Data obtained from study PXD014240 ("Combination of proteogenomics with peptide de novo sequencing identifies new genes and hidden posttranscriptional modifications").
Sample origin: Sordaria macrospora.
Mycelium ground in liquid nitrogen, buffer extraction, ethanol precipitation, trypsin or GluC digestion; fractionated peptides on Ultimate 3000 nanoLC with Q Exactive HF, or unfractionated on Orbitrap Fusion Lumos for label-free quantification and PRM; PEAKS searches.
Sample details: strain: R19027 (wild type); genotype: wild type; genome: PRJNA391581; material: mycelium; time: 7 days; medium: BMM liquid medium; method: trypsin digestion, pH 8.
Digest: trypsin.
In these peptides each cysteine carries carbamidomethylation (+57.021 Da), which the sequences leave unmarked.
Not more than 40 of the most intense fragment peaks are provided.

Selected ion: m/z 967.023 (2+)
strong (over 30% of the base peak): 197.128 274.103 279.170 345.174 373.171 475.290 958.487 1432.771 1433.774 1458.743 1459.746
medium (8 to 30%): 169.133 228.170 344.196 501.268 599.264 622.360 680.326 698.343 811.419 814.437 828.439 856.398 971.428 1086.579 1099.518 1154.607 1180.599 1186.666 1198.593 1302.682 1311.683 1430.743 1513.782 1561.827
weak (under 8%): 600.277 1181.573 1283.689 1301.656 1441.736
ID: TGDVKPEEDKVLFPVFL
Confidence in the match: 0.99
Alternative assignments: none
Monoisotopic mass: 1932.0244 Da | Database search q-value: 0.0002 | Protein: Aminopeptidase (SMACR_00380, A0A8S8ZP02) | Residues: 587-603 | Taxon: Sordaria macrospora | Cleavage: one end was not made by the enzyme | Order not fixed by the main ion series: T1-D3, P6-E8, P14-V15, F16-L17
Fragment matches: 169.13 PV-CO internal, 197.13 PV internal, 228.17 VK internal, 274.10 b3, 279.17 y2, 344.20 FPV internal, 345.17 a4, 373.17 b4, 475.29 y4, 501.27 b5, 599.26 PEEDK internal, 622.36 y5, 856.40 b8, 971.43 b9, 1099.52 b10, 1181.57 b11-NH3, 1198.59 b11, 1283.69 a12, 1311.68 b12, 1430.74 a13, 1432.77 y12, 1433.77 y12 iso1, 1458.74 b13, 1459.75 b13 iso1